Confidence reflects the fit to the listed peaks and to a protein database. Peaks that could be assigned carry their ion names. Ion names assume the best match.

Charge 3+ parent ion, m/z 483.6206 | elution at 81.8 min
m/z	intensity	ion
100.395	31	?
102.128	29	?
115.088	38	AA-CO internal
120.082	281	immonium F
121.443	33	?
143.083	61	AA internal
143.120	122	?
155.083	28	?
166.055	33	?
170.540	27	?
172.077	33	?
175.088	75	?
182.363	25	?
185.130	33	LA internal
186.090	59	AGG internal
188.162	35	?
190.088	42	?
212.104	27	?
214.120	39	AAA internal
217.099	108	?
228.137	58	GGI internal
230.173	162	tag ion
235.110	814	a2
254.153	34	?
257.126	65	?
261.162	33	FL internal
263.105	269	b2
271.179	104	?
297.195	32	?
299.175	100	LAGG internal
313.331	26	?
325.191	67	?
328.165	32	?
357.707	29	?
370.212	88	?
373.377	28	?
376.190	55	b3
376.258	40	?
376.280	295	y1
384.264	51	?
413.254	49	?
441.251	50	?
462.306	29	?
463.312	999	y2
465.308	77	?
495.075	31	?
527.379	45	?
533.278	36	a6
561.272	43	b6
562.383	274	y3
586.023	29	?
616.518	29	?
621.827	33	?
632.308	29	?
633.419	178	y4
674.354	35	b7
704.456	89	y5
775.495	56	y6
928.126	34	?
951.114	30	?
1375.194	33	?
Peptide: DFLAGGIAAAVSK(+229.16)
Reliability: 0.99
Alternatives: nothing close
Formula: C63[13C]4H110N15[15N]O19
Calculated mass: 1447.8238 Da
Precursor error: +11.2 ppm
Cleavages seen: 9 of 12
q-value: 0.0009

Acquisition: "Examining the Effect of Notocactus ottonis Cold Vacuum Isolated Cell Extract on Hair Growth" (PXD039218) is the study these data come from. The peptides result from digestion with trypsin. These are HCD spectra acquired on Q Exactive.